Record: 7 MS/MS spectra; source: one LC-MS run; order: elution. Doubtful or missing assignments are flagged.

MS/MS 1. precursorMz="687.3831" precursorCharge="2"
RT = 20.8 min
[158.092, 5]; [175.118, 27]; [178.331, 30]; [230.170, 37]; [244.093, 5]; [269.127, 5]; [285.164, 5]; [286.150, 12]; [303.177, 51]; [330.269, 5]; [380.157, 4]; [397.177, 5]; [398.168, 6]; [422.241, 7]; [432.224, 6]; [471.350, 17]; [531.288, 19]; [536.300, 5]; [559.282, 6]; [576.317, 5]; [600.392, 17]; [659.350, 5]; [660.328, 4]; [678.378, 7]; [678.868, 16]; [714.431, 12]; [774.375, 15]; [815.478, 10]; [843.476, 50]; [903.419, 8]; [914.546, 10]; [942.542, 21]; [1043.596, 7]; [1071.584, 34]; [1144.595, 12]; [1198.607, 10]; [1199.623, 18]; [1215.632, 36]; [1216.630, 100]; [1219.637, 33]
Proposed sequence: K(+229.16)LENEVEQR
Probability correct: 65%
Other contenders: (+229.16)-KLENEVEQR - 30%
Species: Homo sapiens
Neutral mass: 1372.752 Da
Annotation, assuming the first: y1 (175.118), y2 (303.177), y3 (432.224), y4 (531.288), y5 (660.328), y6 (774.375), y7 (903.419), b2 (471.350), b3 (600.392), b4 (714.431), b5 (843.476), b5^2 (422.241), b6 (942.542), b7 (1071.584), b7^2 (536.300), b8 (1199.623), y1-NH3 (158.092), y2-H2O (285.164), y2-NH3 (286.150), a1 (330.269), a5 (815.478), a6 (914.546), a7 (1043.596), parent-H2O^2 (678.378), parent-NH3^2 (678.868), int. EN (244.093), tag ion (230.170)

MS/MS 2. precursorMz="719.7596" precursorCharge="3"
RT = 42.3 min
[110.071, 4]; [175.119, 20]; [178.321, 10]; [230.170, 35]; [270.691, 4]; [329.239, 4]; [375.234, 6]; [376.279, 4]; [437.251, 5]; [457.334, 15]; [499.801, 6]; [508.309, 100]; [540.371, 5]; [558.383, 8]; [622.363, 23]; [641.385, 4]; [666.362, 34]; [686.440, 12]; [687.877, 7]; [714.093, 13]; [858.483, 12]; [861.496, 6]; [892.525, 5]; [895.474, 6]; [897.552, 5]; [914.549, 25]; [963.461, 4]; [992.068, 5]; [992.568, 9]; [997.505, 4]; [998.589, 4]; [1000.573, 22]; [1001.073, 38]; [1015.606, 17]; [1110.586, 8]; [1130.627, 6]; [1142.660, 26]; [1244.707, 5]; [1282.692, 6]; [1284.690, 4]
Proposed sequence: K(+229.16)VTQLDLDGPK(+229.16)ELSR
Probability correct: 95%
Modified residues: a TMT 6/10/11-plex tag on K1 and a TMT 6/10/11-plex tag on K11
Calculated monoisotopic mass: 2156.2571 Da
Precursor error: -0.0 ppm
Species: Homo sapiens
Neutral mass: 2156.257 Da
Annotation: y1 (175.119), y3 (375.234), y7 (1015.606), y7^2 (508.309), y8 (1130.627), y9^2 (622.363), b2 (457.334), b3 (558.383), b4 (686.440), b6 (914.549), b8 (1142.660), b14^2 (992.068), y7-NH3 (998.589), y7-NH3^2 (499.801), b3-H2O (540.371), b3-H2O^2 (270.691), parent-NH3^3 (714.093), int. GPK(+229.16)E (641.385), tag ion (230.170), b14^2 M+1 (992.568)

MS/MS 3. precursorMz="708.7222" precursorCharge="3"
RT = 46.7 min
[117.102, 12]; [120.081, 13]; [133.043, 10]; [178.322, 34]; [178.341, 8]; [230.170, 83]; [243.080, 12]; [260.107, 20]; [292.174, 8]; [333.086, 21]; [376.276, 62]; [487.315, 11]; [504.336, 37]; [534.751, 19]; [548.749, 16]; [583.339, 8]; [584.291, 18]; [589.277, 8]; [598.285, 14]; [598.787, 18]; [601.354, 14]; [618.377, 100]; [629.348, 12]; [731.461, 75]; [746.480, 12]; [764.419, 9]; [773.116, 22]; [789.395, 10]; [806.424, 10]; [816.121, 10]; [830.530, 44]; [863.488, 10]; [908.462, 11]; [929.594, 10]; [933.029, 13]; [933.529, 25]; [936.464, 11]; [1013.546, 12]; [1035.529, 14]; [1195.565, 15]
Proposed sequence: VC(+57.02)GDSDK(+229.16)GFVVINQK(+229.16)
Probability correct: 99%
Modified residues: carbamidomethylation on C2, a TMT 6/10/11-plex tag on K7 and a TMT 6/10/11-plex tag on K15
Calculated monoisotopic mass: 2123.1451 Da
Precursor error: -0.1 ppm
Species: Homo sapiens
Neutral mass: 2123.145 Da
Annotation: y1 (376.276), y2 (504.336), y3 (618.377), y4 (731.461), y5 (830.530), y6 (929.594), y13^2 (933.029), b2 (260.107), b9 (1195.565), b9^2 (598.285), y3-NH3 (601.354), b9-H2O^2 (589.277), int. C(+57.02)GD (333.086), imm F (120.081), imm C(cam) (133.043), tag ion (230.170), b9^2 M+1 (598.787), y13^2 M+1 (933.529)

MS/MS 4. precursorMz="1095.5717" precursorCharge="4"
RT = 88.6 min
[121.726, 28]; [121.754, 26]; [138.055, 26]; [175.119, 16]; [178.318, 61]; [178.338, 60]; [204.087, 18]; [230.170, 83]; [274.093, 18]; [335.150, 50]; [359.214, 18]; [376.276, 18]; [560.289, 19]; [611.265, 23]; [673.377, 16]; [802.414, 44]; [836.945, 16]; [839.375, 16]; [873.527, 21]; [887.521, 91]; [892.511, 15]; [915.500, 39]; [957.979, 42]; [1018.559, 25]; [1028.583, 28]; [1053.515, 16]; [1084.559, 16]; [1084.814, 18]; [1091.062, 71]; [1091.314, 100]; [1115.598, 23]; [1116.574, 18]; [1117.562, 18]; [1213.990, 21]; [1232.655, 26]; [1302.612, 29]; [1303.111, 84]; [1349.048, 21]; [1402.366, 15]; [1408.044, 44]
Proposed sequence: (+229.16)-ENSIEILSSTIK(+229.16)PYNAEDNENFK(+229.16)TIVEFEC(+57.02)R isolated at M+2
Probability correct: 85%
Modified residues: a TMT 6/10/11-plex tag on the N-terminus, a TMT 6/10/11-plex tag on K12, a TMT 6/10/11-plex tag on K23 and carbamidomethylation on C30
Calculated monoisotopic mass: 4376.2455 Da
Species: Homo sapiens
Neutral mass: 4378.258 Da (M+2 peak)
Annotation: y1 (175.119), y2 (335.150), y4 (611.265), y6 (839.375), y8 (1053.515), y13^2 (957.979), y19^2 (1302.612), b1 (359.214), b3 (560.289), b4 (673.377), b5 (802.414), b6 (915.500), b7 (1028.583), b8 (1115.598), b12^2 (887.521), tag ion (230.170), y19^2 M+1 (1303.111)

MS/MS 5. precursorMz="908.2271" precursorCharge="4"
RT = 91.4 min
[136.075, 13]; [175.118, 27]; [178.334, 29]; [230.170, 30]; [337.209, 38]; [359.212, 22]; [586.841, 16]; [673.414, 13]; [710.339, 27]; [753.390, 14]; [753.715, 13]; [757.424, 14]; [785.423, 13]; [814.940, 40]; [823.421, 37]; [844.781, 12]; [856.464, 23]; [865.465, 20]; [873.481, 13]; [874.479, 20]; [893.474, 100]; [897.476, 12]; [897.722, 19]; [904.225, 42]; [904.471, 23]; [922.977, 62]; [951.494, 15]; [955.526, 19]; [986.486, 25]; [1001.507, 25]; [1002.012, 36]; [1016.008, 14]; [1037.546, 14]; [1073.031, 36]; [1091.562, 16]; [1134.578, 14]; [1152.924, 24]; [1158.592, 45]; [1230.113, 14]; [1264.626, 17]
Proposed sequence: (+229.16)-EYGMIYLGK(+229.16)DTN(+0.98)GENIAESLVAEGLATRR
Probability correct: 99%
Modified residues: a TMT 6/10/11-plex tag on the N-terminus, a TMT 6/10/11-plex tag on K9 and deamidation on N12
Calculated monoisotopic mass: 3628.8813 Da
Precursor error: -0.5 ppm
Species: Homo sapiens
Neutral mass: 3628.879 Da
Annotation: y1 (175.118), y6 (673.414), y6^2 (337.209), y8 (873.481), y11^2 (586.841), y17^2 (893.474), y19^2 (1001.507), b1 (359.212), b4 (710.339), b5 (823.421), b6 (986.486), b9^2 (757.424), b10^2 (814.940), b11^2 (865.465), b12^2 (922.977), b13^2 (951.494), b14^2 (1016.008), b15^2 (1073.031), y7-NH3 (785.423), y8-NH3 (856.464), y9-NH3 (955.526), b19-NH3^2 (1264.626), imm Y (136.075), tag ion (230.170), y19^2 M+1 (1002.012)

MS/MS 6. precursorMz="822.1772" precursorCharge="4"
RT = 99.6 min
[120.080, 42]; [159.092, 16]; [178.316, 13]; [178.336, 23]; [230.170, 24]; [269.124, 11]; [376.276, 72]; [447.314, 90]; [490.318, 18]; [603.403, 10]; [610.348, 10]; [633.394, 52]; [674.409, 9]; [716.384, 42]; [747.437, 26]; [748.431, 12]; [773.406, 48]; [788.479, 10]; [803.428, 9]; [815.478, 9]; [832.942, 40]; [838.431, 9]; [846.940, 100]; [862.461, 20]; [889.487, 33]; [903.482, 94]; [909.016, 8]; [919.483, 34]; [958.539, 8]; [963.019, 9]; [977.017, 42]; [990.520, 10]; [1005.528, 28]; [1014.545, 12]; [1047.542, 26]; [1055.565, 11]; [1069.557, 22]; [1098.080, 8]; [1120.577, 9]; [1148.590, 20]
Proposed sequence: (+229.16)-SGPFGQLFRPDNFIFGQTGAGN(+0.98)NWAK(+229.16)
Probability correct: 75%
Other contenders: (+229.16)-SGPFGQLFRPDNFIFGQTGAGNN(+0.98)WAK(+229.16) - 20%
Species: Homo sapiens
Neutral mass: 3284.680 Da
Annotation, assuming the first: y1 (376.276), y2 (447.314), y3 (633.394), y4 (747.437), y5 (862.461), y6 (919.483), y7 (990.520), y8 (1047.542), y9 (1148.590), b6 (803.428), b9^2 (610.348), b11^2 (716.384), b12^2 (773.406), b13^2 (846.940), b14^2 (903.482), b15^2 (977.017), b16^2 (1005.528), b17^2 (1069.557), b13-NH3^2 (838.431), imm F (120.080), imm W (159.092), tag ion (230.170)

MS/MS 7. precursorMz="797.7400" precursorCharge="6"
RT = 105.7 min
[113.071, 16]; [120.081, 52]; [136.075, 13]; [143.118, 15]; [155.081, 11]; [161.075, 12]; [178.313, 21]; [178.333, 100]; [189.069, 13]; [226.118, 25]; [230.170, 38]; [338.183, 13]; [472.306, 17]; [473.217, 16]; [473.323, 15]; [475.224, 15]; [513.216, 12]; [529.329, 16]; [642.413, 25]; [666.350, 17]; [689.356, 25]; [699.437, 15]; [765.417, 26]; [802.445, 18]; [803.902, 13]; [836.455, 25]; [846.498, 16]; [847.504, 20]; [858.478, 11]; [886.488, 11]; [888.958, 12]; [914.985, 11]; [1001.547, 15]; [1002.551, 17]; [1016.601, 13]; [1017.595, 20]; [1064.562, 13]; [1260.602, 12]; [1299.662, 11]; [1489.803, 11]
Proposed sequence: (+229.16)-LC(+57.02)YVALDFEQEMATAASSSSLEK(+229.16)SYELPDGQVITIGNER isolated at M+1
Probability correct: 45%
Other contenders: (+229.16)-LC(+57.02)YVALDFEQEMATAASSSSLEK(+229.16)SYELPDGQ(+0.98)VITIGNER - 10%
Neutral mass: 4780.396 Da (M+1 peak)
Annotation, assuming the first: y4 (475.224), y6 (689.356), y7 (802.445), b3 (666.350), b4 (765.417), b5 (836.455), b7 (1064.562), imm F (120.081), imm Y (136.075), tag ion (230.170)

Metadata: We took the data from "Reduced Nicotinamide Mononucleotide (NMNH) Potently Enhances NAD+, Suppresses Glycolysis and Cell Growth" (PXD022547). Taxon: Homo sapiens. Proteins extracted in 8 M urea, reduced, alkylated, trypsin digested 14 h, TMT sixplex labelled, pooled, desalted, HPLC fractionated; nano-LC-MS/MS on Orbitrap Fusion Lumos in data-dependent acquisition. Conditions of this sample: material: cultured cells. Peptides were generated by digestion with trypsin. Fragment spectra were generated by HCD and measured on Orbitrap Fusion Lumos.